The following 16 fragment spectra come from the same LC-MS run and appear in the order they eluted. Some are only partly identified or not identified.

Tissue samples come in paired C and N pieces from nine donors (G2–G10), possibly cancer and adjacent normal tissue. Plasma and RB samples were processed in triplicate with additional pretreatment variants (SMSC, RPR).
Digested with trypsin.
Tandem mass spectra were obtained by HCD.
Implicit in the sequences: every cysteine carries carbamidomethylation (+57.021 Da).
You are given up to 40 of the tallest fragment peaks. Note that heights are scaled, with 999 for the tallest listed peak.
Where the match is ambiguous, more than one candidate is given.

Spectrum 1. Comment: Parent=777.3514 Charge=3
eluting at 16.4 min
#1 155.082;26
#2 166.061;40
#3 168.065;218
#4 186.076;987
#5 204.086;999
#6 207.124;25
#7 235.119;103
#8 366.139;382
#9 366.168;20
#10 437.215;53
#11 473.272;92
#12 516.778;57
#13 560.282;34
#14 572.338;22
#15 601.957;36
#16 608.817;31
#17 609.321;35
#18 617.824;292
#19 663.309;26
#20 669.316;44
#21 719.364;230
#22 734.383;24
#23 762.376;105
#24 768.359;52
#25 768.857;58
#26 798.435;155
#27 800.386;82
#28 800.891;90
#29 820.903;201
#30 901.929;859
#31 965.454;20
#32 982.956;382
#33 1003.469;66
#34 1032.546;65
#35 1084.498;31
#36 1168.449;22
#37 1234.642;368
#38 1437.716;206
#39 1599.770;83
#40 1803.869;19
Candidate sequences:
#1 TTPHPEVPQTK + O-linked sugar of composition HexNAc3Hex3 (+1095.397 Da) (site open) [high]
Peak identities:
#1 155.082;26 "none"
#2 166.061;40 "none"
#3 168.065;218 "HexNAc-2H2O oxonium"
#4 186.076;987 "HexNAc-H2O oxonium"
#5 204.086;999 "HexNAc oxonium"
#6 207.124;25 "internal PH-CO"
#7 235.119;103 "internal PH"
#8 366.139;382 "HexHexNAc oxonium"
#9 366.168;20 "none"
#10 437.215;53 "b4"
#11 473.272;92 "y4"
#12 516.778;57 "y9^2"
#13 560.282;34 "internal PHPEV"
#14 572.338;22 "y5"
#15 601.957;36 "none"
#16 608.817;31 "none"
#17 609.321;35 "none"
#18 617.824;292 "Y0^2"
#19 663.309;26 "b6"
#20 669.316;44 "none"
#21 719.364;230 "Y1^2"
#22 734.383;24 "a7"
#23 762.376;105 "b7"
#24 768.359;52 "none"
#25 768.857;58 "none"
#26 798.435;155 "y7"
#27 800.386;82 "none"
#28 800.891;90 "none"
#29 820.903;201 "none"
#30 901.929;859 "none"
#31 965.454;20 "none"
#32 982.956;382 "none"
#33 1003.469;66 "none"
#34 1032.546;65 "y9"
#35 1084.498;31 "none"
#36 1168.449;22 "none"
#37 1234.642;368 "Y0"
#38 1437.716;206 "Y1"
#39 1599.770;83 "none"
#40 1803.869;19 "none"

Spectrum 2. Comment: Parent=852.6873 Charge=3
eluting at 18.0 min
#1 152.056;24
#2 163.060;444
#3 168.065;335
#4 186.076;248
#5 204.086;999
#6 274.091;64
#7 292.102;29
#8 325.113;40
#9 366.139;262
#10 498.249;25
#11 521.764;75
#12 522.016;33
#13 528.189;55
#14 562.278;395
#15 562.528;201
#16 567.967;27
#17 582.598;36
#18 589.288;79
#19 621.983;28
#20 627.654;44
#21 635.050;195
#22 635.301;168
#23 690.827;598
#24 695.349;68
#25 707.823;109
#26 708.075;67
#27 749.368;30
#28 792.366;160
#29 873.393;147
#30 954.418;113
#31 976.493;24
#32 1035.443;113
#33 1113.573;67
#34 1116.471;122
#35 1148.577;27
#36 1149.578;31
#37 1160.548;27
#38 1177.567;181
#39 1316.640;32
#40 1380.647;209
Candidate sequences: unknown

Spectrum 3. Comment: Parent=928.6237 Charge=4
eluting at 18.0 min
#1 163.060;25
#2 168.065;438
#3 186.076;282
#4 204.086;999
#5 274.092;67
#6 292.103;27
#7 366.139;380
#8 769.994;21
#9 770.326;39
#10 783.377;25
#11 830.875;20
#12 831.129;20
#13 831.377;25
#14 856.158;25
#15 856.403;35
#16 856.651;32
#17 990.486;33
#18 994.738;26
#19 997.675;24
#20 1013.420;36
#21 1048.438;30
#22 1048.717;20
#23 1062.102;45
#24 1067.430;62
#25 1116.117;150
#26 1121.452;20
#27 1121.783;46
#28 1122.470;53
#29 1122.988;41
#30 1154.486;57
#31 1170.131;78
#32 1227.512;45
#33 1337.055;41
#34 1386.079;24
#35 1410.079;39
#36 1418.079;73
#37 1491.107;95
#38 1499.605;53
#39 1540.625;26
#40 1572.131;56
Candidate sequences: no confident match

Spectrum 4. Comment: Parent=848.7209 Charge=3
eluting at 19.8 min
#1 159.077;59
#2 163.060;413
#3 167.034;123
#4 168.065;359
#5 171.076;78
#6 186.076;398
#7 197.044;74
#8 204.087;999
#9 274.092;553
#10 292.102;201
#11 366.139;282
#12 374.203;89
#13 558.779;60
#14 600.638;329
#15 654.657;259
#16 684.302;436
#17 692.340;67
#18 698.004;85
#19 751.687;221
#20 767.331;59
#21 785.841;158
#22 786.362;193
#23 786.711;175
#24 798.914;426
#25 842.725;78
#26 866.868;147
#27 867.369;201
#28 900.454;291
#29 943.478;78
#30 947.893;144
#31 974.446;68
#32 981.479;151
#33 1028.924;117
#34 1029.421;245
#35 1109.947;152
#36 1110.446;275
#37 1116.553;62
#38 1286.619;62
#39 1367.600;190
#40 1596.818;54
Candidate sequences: unidentified

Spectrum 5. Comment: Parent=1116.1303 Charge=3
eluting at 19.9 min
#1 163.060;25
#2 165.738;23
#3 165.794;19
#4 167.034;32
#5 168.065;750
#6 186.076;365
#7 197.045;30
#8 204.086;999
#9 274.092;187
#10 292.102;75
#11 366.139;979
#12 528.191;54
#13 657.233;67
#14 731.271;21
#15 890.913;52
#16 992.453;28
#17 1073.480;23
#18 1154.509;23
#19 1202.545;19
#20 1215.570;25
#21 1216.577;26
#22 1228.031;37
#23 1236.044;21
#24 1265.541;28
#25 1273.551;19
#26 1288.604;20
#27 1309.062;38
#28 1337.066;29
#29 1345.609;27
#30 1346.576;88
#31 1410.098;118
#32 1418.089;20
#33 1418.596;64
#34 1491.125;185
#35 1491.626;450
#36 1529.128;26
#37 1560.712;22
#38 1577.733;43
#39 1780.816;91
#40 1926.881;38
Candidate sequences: no peptide assigned

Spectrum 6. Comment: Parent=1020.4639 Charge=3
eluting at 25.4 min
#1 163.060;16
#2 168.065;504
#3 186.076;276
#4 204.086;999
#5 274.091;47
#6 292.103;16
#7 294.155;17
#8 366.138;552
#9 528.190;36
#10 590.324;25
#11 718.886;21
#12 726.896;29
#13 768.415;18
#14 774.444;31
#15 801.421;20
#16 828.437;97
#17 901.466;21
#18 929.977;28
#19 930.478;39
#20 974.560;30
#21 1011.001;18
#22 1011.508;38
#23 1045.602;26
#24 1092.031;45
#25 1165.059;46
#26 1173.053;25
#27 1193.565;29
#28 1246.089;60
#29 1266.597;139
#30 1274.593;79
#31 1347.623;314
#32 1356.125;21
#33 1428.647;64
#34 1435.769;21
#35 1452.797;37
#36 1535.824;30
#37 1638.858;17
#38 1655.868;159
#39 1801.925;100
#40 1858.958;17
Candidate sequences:
#1 GVHNASLALSASIGR, glycosylated (about 1607 Da of glycan, composition uncertain) [high]
Peak identities:
#1 163.060;16 "none"
#2 168.065;504 "HexNAc-2H2O oxonium"
#3 186.076;276 "HexNAc-H2O oxonium"
#4 204.086;999 "HexNAc oxonium"
#5 274.091;47 "none"
#6 292.103;16 "none"
#7 294.155;17 "b3"
#8 366.138;552 "HexHexNAc oxonium"
#9 528.190;36 "Hex2HexNAc oxonium"
#10 590.324;25 "y6"
#11 718.886;21 "none"
#12 726.896;29 "Y0^2"
#13 768.415;18 "none"
#14 774.444;31 "y8"
#15 801.421;20 "none"
#16 828.437;97 "Y1^2"
#17 901.466;21 "Y1+Fuc^2"
#18 929.977;28 "Y2^2"
#19 930.478;39 "Y2^2+i"
#20 974.560;30 "y10"
#21 1011.001;18 "Y3^2"
#22 1011.508;38 "Y3^2+i"
#23 1045.602;26 "y11"
#24 1092.031;45 "Y4^2"
#25 1165.059;46 "none"
#26 1173.053;25 "Y5^2"
#27 1193.565;29 "none"
#28 1246.089;60 "none"
#29 1266.597;139 "none"
#30 1274.593;79 "none"
#31 1347.623;314 "none"
#32 1356.125;21 "none"
#33 1428.647;64 "none"
#34 1435.769;21 "none"
#35 1452.797;37 "Y0"
#36 1535.824;30 "none"
#37 1638.858;17 "none"
#38 1655.868;159 "Y1"
#39 1801.925;100 "Y1+Fuc"
#40 1858.958;17 "Y2"

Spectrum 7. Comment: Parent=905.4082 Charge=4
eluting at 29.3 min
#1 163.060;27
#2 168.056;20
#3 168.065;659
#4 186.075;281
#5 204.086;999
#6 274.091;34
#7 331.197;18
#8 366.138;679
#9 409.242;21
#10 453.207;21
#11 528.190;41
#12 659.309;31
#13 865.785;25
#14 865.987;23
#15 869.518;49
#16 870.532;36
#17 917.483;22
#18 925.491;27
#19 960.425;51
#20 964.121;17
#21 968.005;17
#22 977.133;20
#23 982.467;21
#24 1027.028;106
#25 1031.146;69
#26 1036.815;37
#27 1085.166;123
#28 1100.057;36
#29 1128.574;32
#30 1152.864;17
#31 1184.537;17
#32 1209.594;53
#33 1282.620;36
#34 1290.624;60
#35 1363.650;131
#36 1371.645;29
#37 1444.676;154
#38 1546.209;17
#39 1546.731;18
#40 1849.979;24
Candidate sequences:
#1 LSHDANETLPLHLYVK carrying about 1769 Da of N-glycan of unsettled composition [high]
Peak identities:
#1 163.060;27 "none"
#2 168.056;20 "none"
#3 168.065;659 "HexNAc-2H2O oxonium"
#4 186.075;281 "HexNAc-H2O oxonium"
#5 204.086;999 "HexNAc oxonium"
#6 274.091;34 "none"
#7 331.197;18 "none"
#8 366.138;679 "HexHexNAc oxonium"
#9 409.242;21 "y3"
#10 453.207;21 "b4"
#11 528.190;41 "Hex2HexNAc oxonium"
#12 659.309;31 "none"
#13 865.785;25 "none"
#14 865.987;23 "none"
#15 869.518;49 "y7"
#16 870.532;36 "none"
#17 917.483;22 "none"
#18 925.491;27 "Y0^2"
#19 960.425;51 "none"
#20 964.121;17 "none"
#21 968.005;17 "none"
#22 977.133;20 "none"
#23 982.467;21 "none"
#24 1027.028;106 "Y1^2"
#25 1031.146;69 "none"
#26 1036.815;37 "none"
#27 1085.166;123 "none"
#28 1100.057;36 "Y1+Fuc^2"
#29 1128.574;32 "Y2^2"
#30 1152.864;17 "none"
#31 1184.537;17 "none"
#32 1209.594;53 "Y3^2"
#33 1282.620;36 "none"
#34 1290.624;60 "Y4^2"
#35 1363.650;131 "none"
#36 1371.645;29 "Y5^2"
#37 1444.676;154 "none"
#38 1546.209;17 "none"
#39 1546.731;18 "none"
#40 1849.979;24 "Y0"

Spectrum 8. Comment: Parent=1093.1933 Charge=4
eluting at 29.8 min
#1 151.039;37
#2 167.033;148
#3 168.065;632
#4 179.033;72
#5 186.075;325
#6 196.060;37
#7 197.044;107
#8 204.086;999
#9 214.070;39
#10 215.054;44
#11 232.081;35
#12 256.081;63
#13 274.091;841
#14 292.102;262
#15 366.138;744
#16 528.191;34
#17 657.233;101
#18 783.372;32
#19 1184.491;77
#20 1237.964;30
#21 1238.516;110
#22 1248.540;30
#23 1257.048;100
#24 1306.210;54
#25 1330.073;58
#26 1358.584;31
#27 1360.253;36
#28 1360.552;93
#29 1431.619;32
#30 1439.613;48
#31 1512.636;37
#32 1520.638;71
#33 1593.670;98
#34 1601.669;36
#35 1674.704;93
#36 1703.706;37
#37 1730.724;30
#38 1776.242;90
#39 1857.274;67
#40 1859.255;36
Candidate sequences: no confident match

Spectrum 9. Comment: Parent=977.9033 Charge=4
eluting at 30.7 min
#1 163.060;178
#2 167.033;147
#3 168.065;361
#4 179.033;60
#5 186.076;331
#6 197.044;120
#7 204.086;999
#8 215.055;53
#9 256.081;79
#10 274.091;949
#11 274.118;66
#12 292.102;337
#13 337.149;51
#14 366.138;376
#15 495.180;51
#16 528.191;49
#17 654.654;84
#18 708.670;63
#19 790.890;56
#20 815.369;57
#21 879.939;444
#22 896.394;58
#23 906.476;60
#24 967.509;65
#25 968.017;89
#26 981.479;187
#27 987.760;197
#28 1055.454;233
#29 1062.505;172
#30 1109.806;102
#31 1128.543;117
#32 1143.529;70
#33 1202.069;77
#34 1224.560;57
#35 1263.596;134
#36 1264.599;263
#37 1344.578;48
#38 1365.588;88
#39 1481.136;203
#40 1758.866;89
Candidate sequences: no confident match

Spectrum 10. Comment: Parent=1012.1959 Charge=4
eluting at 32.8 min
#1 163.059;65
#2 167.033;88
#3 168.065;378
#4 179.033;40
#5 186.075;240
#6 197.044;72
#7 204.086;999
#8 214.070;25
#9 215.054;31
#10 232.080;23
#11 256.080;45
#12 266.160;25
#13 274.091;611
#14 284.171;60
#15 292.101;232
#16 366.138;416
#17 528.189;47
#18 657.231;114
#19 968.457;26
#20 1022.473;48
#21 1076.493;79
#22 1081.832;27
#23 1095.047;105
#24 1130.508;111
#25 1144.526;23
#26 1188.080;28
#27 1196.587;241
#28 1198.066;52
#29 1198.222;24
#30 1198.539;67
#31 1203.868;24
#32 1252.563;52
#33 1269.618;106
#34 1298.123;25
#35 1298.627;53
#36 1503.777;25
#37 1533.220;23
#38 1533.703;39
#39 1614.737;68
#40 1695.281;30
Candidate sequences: none found

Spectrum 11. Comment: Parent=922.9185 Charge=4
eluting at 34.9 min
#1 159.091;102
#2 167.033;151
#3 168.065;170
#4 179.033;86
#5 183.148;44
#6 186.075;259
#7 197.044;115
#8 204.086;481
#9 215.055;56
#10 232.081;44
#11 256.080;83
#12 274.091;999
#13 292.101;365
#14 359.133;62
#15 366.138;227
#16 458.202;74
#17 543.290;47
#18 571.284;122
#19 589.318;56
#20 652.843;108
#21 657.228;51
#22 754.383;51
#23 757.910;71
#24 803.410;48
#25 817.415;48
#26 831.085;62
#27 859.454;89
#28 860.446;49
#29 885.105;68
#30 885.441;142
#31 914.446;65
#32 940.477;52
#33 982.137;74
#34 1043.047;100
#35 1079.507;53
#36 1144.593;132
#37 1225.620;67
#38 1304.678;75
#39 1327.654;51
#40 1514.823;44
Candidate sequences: unidentified

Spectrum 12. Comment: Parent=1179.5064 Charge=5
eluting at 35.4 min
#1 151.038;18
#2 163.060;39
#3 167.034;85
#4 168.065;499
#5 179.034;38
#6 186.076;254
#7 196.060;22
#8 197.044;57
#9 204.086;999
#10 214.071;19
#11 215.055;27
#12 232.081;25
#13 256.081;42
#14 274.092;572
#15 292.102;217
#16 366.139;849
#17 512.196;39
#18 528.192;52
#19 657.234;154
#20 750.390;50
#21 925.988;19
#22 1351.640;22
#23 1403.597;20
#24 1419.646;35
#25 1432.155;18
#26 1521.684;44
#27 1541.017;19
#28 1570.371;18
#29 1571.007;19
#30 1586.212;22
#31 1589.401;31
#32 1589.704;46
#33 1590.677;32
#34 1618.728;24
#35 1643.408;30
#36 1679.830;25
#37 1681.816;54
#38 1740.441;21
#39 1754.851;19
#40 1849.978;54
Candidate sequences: unidentified

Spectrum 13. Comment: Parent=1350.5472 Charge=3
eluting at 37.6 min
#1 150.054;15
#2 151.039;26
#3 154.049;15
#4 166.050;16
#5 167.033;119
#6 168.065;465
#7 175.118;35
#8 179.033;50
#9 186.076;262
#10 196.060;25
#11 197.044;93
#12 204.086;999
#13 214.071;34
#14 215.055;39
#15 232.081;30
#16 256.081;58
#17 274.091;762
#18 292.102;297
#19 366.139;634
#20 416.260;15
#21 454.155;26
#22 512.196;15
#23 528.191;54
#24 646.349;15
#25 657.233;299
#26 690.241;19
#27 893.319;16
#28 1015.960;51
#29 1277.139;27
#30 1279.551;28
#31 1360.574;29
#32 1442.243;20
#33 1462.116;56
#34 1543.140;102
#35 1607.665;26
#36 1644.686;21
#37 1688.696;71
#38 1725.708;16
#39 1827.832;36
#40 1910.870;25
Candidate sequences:
#1 GTFTDCALAN(+2221.79)MTEQIR [high]
Calculated mass: 4048.6169 Da; Intensity explained: 81%; Cleavages seen: 3 of 15
Peak identities:
#1 150.054;15 "none"
#2 151.039;26 "none"
#3 154.049;15 "none"
#4 166.050;16 "none"
#5 167.033;119 "none"
#6 168.065;465 "HexNAc-2H2O oxonium"
#7 175.118;35 "y1"
#8 179.033;50 "none"
#9 186.076;262 "HexNAc-H2O oxonium"
#10 196.060;25 "none"
#11 197.044;93 "none"
#12 204.086;999 "HexNAc oxonium"
#13 214.071;34 "none"
#14 215.055;39 "none"
#15 232.081;30 "none"
#16 256.081;58 "none"
#17 274.091;762 "NeuAc-H2O oxonium"
#18 292.102;297 "NeuAc oxonium"
#19 366.139;634 "HexHexNAc oxonium"
#20 416.260;15 "y3"
#21 454.155;26 "none"
#22 512.196;15 "HexHexNAcFuc oxonium"
#23 528.191;54 "Hex2HexNAc oxonium"
#24 646.349;15 "y5"
#25 657.233;299 "HexHexNAcNeuAc oxonium"
#26 690.241;19 "none"
#27 893.319;16 "none"
#28 1015.960;51 "Y1^2"
#29 1277.139;27 "none"
#30 1279.551;28 "Y4^2"
#31 1360.574;29 "Y5^2"
#32 1442.243;20 "none"
#33 1462.116;56 "none"
#34 1543.140;102 "none"
#35 1607.665;26 "none"
#36 1644.686;21 "none"
#37 1688.696;71 "none"
#38 1725.708;16 "none"
#39 1827.832;36 "Y0"
#40 1910.870;25 "none"

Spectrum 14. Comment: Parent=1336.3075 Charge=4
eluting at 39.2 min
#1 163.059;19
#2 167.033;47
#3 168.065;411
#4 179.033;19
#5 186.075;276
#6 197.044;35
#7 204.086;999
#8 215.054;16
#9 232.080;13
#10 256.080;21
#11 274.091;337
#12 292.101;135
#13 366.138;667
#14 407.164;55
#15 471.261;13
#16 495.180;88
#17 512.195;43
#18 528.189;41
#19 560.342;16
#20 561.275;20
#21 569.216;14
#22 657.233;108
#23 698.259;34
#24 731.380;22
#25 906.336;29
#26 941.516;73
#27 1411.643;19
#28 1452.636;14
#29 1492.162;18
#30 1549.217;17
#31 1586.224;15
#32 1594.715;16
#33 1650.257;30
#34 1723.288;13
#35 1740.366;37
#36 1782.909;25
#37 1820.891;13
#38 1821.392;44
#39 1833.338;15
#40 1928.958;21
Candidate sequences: no confident match

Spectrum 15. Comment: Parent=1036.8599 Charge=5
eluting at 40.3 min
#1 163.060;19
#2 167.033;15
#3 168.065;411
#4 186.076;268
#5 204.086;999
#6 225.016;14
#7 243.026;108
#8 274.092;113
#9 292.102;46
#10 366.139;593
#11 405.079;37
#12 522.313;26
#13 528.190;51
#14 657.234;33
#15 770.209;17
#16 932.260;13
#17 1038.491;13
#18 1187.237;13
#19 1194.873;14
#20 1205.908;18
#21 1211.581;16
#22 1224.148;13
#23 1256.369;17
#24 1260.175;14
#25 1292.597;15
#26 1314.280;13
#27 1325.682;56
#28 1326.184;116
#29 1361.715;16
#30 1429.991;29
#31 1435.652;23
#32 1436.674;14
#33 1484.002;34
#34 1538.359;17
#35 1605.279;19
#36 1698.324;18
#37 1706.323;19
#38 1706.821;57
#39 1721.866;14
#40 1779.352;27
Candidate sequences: no peptide assigned

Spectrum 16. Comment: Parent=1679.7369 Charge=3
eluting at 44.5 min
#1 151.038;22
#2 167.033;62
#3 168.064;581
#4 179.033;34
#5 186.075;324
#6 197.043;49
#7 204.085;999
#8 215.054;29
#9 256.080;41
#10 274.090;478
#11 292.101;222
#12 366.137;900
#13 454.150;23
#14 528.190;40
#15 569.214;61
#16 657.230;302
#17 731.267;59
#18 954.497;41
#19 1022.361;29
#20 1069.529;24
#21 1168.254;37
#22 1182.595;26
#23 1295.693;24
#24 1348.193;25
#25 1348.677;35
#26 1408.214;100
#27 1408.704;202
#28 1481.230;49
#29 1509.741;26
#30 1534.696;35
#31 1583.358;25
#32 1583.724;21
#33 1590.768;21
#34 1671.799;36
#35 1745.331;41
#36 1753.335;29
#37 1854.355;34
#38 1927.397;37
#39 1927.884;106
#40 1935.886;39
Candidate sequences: not identified